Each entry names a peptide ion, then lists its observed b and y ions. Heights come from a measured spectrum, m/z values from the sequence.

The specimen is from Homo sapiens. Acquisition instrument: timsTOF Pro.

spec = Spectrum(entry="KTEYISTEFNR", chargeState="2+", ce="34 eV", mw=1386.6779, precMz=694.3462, msms=[(289.162,4534,"y2"),(359.193,2546,"b3"),(436.230,10000,"y3"),(635.340,3975,"b5"),(666.321,3914,"y5"),(753.353,4099,"y6"),(866.437,6709,"y7"),(1029.500,6396,"y8"),(1158.543,7700,"y9")])

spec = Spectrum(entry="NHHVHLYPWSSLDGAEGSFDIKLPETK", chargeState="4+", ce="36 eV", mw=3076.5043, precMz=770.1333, msms=[(294.174,6553,"y5^2+"),(369.693,7588,"b6^2+"),(377.203,5103,"y3"),(474.256,10000,"y4"),(488.236,5312,"b4"),(499.751,7241,"b8^2+"),(592.791,5791,"b9^2+"),(636.307,6206,"b10^2+"),(738.379,2413,"b6"),(828.519,3655,"y7"),(901.443,3035,"b7"),(947.476,3794,"y18^2+"),(1089.042,5586,"y20^2+"),(1234.668,5723,"y11")])

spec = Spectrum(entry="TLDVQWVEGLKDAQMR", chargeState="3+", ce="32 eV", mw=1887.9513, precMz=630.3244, msms=[(330.166,7222,"b3"),(434.218,10000,"y3"),(459.745,8110,"y8^2+"),(505.255,4333,"y4"),(524.266,4221,"y9^2+"),(557.293,9331,"b5"),(620.282,5557,"y5"),(666.840,8779,"y11^2+"),(730.869,8667,"y12^2+"),(743.372,7891,"b6"),(748.377,7446,"y6"),(780.404,9556,"y13^2+"),(837.917,9443,"y14^2+"),(842.441,4333,"b7"),(857.927,9888,"b15^2+"),(861.461,5112,"y7"),(894.459,9888,"y15^2+"),(918.483,4443,"y8"),(971.483,2111,"b8"),(1047.525,8223,"y9"),(1146.594,2444,"y10")])